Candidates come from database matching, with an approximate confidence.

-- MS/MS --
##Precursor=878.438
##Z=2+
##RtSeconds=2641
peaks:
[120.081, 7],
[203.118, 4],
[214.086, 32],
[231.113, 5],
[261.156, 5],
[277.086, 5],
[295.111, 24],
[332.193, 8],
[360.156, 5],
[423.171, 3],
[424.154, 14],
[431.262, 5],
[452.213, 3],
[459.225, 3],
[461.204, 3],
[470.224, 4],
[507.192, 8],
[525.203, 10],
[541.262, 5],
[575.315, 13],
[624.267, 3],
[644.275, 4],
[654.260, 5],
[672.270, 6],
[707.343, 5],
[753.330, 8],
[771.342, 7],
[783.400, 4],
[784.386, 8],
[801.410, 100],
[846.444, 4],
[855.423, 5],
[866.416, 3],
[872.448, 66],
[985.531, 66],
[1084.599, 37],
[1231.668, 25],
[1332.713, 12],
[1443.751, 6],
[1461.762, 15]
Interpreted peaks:
261.156 y2 +NK
332.193 y3 +A
431.262 y4 +V
575.315 y6 +GS
801.410 y8 +PE
872.448 y9 +A
985.531 y10 +L
1084.599 y11 +V
1231.668 y12 +F
1332.713 y13 +T
1461.762 y14 +Q(deam)
295.111 b2 +FM(ox)
424.154 b3 +Q(deam)
525.203 b4 +T
672.270 b5 +F
771.342 b6 +V
783.400 y8-H2O
784.386 y8-NH3
855.423 y9-NH3
1443.751 y14-H2O
231.113 b2-CH4SO
360.156 b3-CH4SO
461.204 b4-CH4SO
507.192 b4-H2O
654.260 b5-H2O
707.343 b6-CH4SO
753.330 b6-H2O
866.416 b7-H2O
644.275 a5
277.086 internal M(ox)Q(deam)
470.224 internal PEGSV
541.262 internal PEGSVA
120.081 Imm-F
Putative peptide: FM(ox)Q(deam)TFVLAPEGSVANK
Probability: 0.99
Matched intensity: 90%
Bond coverage: 11 of 15
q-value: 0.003

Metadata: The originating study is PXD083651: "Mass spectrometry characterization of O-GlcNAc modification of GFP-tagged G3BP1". Organisms in this study: Homo sapiens and Rattus norvegicus. Sample conditions: strain: H9c2; material: cardiomyoblast cells, GFP-Trap eluate gel band; genotype: overexpression of human EGFP-G3BP1 (adenovirus); dose: MOI 50; time: 24 h after transduction; medium: DMEM with 10% fetal bovine serum; extract: GFP-Trap pull-down, in-gel trypsin digest; fraction: gel bands a-b (~79 kDa doublet). Cleavage enzyme: trypsin. Mass spectrometer Orbitrap Fusion Lumos, fragmentation HCD.